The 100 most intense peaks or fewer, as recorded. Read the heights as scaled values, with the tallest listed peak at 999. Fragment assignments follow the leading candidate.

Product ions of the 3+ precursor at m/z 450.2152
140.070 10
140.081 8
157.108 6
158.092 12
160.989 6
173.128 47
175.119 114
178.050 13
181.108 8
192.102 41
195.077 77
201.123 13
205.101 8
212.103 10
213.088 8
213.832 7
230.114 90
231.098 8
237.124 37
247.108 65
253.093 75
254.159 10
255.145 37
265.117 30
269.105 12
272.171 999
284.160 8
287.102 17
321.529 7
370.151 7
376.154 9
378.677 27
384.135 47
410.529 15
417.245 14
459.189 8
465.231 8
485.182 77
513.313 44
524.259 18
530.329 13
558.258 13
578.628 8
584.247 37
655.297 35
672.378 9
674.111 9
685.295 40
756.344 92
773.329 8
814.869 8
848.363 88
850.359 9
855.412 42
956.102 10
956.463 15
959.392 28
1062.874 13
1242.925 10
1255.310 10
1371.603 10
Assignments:
- 157.108: y(1)-H2O
- 158.092: y(1)-NH3
- 173.128: int(TV-CO)
- 175.119: y(1)
- 201.123: int(TV)
- 212.103: b(2)-H2O
- 213.088: b(2)-NH3
- 230.114: b(2)
- 237.124: int(YT-CO)
- 247.108: int(YT-H2O)
- 253.093: int(HD)
- 254.159: y(2)-H2O
- 255.145: y(2)-NH3
- 265.117: int(YT)
- 269.105: int(MH)
- 272.171: y(2)
- 370.151: int(TMH)
- 376.154: b(3)-NH3
- 378.677: y(6)++
- 384.135: int(MHD)
- 465.231: int(YTVT)
- 485.182: int(TMHD)
- 524.259: y(4)
- 655.297: y(5)
- 756.344: y(6)
- 855.412: y(7)
- 956.463: y(8)
Top candidate: TQYTVTMHDPR
Estimated probability: 99%
Mods: none | Theoretical neutral mass: 1347.6241 Da | Precursor mass error: -0.3 ppm | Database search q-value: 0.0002 | Protein's organism: Homo sapiens | Neutral mass: 1347.624 Da | Order taken from the database: T1-Q2, H8-D9

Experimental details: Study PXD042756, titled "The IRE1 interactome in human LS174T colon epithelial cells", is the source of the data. The sample was prepared from Homo sapiens. Sample details: strain: LS174T; material: colon epithelial cell line. Peptides were generated by digestion with trypsin. Instrument of acquisition: Q Exactive. Note that fragments of known charge are reported as if singly charged.